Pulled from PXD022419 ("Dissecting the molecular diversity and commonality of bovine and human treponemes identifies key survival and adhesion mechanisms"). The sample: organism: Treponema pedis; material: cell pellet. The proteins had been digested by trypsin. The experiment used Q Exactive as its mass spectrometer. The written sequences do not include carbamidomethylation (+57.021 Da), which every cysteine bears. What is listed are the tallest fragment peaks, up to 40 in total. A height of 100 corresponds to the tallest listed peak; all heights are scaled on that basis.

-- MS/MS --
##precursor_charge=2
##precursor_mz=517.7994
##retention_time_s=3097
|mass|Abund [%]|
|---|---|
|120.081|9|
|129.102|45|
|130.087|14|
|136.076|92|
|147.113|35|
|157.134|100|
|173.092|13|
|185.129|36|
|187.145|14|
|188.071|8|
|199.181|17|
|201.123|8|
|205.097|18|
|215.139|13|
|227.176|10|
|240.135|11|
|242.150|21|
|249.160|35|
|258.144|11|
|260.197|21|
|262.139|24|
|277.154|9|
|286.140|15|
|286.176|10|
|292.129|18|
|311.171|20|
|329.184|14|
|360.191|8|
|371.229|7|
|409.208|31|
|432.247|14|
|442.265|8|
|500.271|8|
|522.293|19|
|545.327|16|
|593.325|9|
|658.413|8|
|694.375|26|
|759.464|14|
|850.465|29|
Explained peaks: 147.113 y1 +K, 260.197 y2 +I, 593.325 y5 +FAD, 242.150 b2 +LQ, 442.265 b4 +TV, 129.102 y1-H2O, 130.087 y1-NH3, 120.081 imm. F
Suggested sequence: LQTVFADIK, fair, 80% or LAGEGLSFLK, speculative, 5%
Neutral mass: 1033.584 Da